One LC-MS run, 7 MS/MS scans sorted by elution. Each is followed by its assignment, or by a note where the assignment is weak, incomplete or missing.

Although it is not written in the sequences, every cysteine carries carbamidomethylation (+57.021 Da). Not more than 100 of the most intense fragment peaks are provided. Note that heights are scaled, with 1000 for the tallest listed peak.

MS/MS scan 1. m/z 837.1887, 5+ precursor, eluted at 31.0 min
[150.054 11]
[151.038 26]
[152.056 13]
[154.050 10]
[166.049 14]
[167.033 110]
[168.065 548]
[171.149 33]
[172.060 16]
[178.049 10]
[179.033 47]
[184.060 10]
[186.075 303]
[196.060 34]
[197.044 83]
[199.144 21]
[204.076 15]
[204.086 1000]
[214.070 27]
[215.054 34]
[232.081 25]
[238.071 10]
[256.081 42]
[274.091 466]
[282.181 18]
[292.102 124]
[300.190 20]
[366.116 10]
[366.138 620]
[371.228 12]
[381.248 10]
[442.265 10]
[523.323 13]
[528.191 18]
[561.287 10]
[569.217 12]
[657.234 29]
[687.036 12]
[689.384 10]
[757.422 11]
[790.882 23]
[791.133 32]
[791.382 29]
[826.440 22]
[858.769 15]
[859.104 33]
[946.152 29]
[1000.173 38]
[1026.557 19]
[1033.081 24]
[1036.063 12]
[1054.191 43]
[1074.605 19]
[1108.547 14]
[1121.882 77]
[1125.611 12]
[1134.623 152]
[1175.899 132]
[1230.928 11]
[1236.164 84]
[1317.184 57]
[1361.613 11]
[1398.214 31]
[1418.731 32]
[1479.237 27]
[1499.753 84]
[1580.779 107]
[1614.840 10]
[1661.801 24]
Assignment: VVTVAALGTN(HexNAc5Hex5NeuAc1)ISIHKDEIGK - high
Precursor error: -1.7 ppm; Cleavages seen: 6 of 19
Marked peaks: 204.09 is HexNAc, 366.14 is HexHexNAc, 168.07 is HexNAc-2H2O, 274.09 is NeuAc-H2O, 186.08 is HexNAc-H2O, 1134.62 is Y1^2+, 292.10 is NeuAc, 1236.16 is Y2^2+, 1317.18 is Y3^2+, 171.15 is a2, 1398.21 is Y4^2+, 657.23 is HexHexNAcNeuAc, 1479.24 is Y5^2+, 1033.08 is Y0^2+, 826.44 is y7, 199.14 is b2, 300.19 is b3, 1026.56 is y9, 528.19 is Hex2HexNAc, 282.18 is b3-18, 523.32 is b6-18, 371.23 is internal VTVA, 381.25 is b4-18, 561.29 is y5, 689.38 is y6

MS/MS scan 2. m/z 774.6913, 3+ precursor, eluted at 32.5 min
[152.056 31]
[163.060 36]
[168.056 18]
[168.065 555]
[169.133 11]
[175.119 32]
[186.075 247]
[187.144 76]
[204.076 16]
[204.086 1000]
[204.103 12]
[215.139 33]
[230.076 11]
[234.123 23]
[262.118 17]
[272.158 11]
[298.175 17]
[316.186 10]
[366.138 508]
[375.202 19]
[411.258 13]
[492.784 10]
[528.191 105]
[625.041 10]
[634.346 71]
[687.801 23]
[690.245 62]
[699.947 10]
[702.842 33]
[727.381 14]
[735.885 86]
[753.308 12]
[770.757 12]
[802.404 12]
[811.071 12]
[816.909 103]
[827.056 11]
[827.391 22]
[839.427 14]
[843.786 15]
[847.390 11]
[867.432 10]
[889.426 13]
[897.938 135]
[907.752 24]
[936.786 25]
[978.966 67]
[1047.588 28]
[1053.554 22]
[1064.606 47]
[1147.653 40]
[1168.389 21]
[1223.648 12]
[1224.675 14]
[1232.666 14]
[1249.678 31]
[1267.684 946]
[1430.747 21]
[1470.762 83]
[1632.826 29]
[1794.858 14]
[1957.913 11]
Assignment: TLTLFN(HexNAc3Hex4)VTR - high
Precursor error: +0.0 ppm; Cleavages seen: 3 of 8
Marked peaks: 204.09 is HexNAc, 1267.68 is Y1, 168.07 is HexNAc-2H2O, 366.14 is HexHexNAc, 186.08 is HexNAc-H2O, 897.94 is Y4^2+, 528.19 is Hex2HexNAc, 816.91 is Y3^2+, 735.89 is Y2^2+, 1470.76 is Y2, 187.14 is a2, 634.35 is Y1^2+, 978.97 is Y5^2+, 1064.61 is Y0, 215.14 is b2, 175.12 is y1, 1632.83 is Y3, 234.12 is internal FN-28, 375.20 is internal LFN, 262.12 is internal FN, 298.18 is b3-18, 1794.86 is Y4, 411.26 is b4-18, 316.19 is b3

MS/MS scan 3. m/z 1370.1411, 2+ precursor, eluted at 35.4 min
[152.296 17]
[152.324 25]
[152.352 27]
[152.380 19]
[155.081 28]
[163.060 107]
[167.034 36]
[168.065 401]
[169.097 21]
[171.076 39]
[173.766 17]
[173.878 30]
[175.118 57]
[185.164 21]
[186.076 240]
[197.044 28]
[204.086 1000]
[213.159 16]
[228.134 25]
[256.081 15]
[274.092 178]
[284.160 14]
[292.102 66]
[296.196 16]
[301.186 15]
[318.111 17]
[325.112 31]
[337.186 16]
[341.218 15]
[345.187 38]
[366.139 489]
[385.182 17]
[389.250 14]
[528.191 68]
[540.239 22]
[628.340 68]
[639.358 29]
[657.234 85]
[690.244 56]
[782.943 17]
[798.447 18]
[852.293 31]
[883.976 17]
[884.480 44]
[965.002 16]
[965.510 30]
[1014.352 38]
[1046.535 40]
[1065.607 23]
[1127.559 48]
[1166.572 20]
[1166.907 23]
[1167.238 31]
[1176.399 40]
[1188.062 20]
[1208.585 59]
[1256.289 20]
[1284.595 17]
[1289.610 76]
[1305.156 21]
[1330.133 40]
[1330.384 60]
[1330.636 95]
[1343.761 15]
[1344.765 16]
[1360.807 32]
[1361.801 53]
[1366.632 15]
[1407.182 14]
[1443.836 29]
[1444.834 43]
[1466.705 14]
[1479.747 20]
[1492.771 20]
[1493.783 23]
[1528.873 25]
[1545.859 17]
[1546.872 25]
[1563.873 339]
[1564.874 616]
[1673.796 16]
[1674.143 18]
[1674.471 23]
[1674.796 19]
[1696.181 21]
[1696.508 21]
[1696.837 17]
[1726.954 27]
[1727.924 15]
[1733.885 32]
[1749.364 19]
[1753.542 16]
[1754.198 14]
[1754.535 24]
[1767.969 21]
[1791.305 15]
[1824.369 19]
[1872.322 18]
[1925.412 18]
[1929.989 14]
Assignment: VITVQVANFTLR with an N-glycan of about 1378 Da, composition not settled - high
Marked peaks: 204.09 is HexNAc, 1564.87 is Y1 13C, 366.14 is HexHexNAc, 168.07 is HexNAc-2H2O, 1563.87 is Y1, 186.08 is HexNAc-H2O, 528.19 is Hex2HexNAc, 175.12 is y1, 1361.80 is Y0 13C, 1360.81 is Y0, 965.51 is Y3^2+ 13C, 228.13 is internal VQ, 185.16 is a2, 883.98 is Y2^2+, 965.00 is Y3^2+, 296.20 is b3-18, 213.16 is b2, 389.25 is y3

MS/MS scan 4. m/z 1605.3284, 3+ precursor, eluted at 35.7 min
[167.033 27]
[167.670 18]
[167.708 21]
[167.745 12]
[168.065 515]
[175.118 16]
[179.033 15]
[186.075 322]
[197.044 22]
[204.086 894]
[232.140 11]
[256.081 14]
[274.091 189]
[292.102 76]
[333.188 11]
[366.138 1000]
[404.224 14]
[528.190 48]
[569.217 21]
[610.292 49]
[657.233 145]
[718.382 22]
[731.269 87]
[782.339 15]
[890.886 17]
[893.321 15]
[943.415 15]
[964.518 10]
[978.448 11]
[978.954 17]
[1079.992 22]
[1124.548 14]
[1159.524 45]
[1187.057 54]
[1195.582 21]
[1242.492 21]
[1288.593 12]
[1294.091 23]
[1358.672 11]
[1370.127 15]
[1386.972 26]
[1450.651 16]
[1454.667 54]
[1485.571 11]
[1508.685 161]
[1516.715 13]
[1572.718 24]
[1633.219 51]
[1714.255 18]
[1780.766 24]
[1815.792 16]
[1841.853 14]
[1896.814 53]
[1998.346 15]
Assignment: ITPNNN(HexNAc6Hex7NeuAc1)GTYACFVSNLATGR - high
Precursor error: -1.1 ppm; Cleavages seen: 10 of 19
Marked peaks: 366.14 is HexHexNAc, 204.09 is HexNAc, 168.07 is HexNAc-2H2O, 186.08 is HexNAc-H2O, 274.09 is NeuAc-H2O, 657.23 is HexHexNAcNeuAc, 292.10 is NeuAc, 1187.06 is Y1^2+, 528.19 is Hex2HexNAc, 718.38 is y7, 1195.58 is y11, 978.95 is y18^2+ 13C, 1450.65 is Y4^2+, 175.12 is y1, 404.22 is y4, 1124.55 is y10, 1516.72 is y14, 1288.59 is Y2^2+, 333.19 is y3, 978.45 is y18^2+, 232.14 is y2, 964.52 is y9

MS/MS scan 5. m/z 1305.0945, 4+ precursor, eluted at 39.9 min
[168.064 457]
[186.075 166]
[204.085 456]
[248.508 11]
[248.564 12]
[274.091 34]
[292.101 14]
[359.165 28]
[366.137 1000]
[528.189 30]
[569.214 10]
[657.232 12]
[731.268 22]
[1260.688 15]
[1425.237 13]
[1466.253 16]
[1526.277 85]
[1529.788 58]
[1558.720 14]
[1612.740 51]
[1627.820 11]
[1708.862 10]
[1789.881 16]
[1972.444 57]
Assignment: no peptide assigned

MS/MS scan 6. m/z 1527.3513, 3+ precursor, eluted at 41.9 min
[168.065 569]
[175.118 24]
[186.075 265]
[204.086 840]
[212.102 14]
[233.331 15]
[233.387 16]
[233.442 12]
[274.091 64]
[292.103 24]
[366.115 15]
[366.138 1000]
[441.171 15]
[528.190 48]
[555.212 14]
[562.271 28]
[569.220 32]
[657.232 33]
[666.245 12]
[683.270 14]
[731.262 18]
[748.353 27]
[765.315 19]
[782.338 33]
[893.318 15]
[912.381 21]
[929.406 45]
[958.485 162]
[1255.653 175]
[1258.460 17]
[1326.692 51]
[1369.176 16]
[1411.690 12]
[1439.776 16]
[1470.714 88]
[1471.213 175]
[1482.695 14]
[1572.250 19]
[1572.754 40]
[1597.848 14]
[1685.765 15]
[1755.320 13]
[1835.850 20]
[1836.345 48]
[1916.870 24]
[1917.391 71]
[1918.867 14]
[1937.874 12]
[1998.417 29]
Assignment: NPNNDQVFPNGTLAPSIPIWGGSWR, glycosylated (about 1841 Da of glycan, composition uncertain), taking the precursor as the M+2 isotope peak - high
Marked peaks: 366.14 is HexHexNAc, 204.09 is HexNAc, 168.07 is HexNAc-2H2O, 186.08 is HexNAc-H2O, 1255.65 is y11, 1471.21 is Y1^2+ 13C, 958.49 is y8, 1470.71 is Y1^2+, 274.09 is NeuAc-H2O, 1326.69 is y12, 528.19 is Hex2HexNAc, 929.41 is b8, 1572.75 is Y2^2+ 13C, 657.23 is HexHexNAcNeuAc, 782.34 is b7, 562.27 is y5, 748.35 is y6, 292.10 is NeuAc, 175.12 is y1, 912.38 is b8-17, 765.32 is b7-17, 1572.25 is Y2^2+, 1369.18 is Y0^2+, 1439.78 is y13, 441.17 is internal PNND, 1482.70 is b14, 212.10 is b2, 683.27 is b6, 1597.85 is y15, 555.21 is b5, 666.25 is b6-17

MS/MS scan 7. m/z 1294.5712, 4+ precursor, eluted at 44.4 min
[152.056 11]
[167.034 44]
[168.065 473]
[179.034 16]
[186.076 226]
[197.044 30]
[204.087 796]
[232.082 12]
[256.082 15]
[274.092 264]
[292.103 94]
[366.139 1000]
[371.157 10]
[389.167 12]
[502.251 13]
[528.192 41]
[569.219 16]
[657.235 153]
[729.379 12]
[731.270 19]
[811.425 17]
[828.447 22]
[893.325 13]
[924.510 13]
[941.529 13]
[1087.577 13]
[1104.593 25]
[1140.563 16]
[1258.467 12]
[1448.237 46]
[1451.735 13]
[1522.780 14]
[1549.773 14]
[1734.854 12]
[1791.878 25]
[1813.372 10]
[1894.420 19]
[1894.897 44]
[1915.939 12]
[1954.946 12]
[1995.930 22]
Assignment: SDSVILNVLYGPDAPTISPLN(HexNAc6Hex6NeuAc1)TSYR isolated at M+1 - high
Cleavages seen: 6 of 24
Marked peaks: 366.14 is HexHexNAc, 204.09 is HexNAc, 168.07 is HexNAc-2H2O, 274.09 is NeuAc-H2O, 186.08 is HexNAc-H2O, 657.24 is HexHexNAcNeuAc, 292.10 is NeuAc, 1448.24 is Y1^2+, 528.19 is Hex2HexNAc, 1104.59 is b10, 828.45 is b8, 811.43 is b8-17, 1549.77 is Y2^2+, 924.51 is b9-17, 941.53 is b9, 502.25 is b5, 1087.58 is b10-17, 389.17 is b4, 729.38 is b7, 371.16 is b4-18

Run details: The proteins were cleaved with trypsin. Precursors were fragmented using HCD.